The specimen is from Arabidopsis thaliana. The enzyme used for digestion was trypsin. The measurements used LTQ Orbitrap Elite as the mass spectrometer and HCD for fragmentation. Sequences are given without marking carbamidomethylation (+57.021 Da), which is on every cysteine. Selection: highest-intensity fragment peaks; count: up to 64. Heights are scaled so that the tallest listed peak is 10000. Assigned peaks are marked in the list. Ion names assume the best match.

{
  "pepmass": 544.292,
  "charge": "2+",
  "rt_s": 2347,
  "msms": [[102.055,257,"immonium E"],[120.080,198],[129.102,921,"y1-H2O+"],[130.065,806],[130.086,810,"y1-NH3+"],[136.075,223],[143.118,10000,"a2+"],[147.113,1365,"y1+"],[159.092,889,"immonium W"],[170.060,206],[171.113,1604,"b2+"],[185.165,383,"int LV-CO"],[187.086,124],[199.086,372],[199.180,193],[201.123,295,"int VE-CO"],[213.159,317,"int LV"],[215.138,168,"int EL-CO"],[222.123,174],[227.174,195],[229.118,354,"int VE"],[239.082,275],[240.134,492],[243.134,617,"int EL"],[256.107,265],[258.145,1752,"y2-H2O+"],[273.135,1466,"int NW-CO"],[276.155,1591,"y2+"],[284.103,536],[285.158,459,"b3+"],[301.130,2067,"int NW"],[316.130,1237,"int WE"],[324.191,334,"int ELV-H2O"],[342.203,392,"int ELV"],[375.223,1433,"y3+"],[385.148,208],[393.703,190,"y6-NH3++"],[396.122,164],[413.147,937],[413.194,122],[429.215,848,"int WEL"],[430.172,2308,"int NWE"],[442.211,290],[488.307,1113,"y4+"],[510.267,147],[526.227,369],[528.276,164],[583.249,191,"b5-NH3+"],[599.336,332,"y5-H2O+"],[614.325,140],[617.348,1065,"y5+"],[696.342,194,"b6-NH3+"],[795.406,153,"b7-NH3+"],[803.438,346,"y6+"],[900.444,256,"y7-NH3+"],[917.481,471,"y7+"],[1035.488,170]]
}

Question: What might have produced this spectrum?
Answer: GINWELVEK [almost certain]

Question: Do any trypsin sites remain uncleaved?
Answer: Zero missed sites.

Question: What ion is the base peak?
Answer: The peak at m/z 143.118 is the ion a2+, which here means the first 2 residues (GI), charge 1+, minus CO.

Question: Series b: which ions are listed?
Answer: b2 and b3.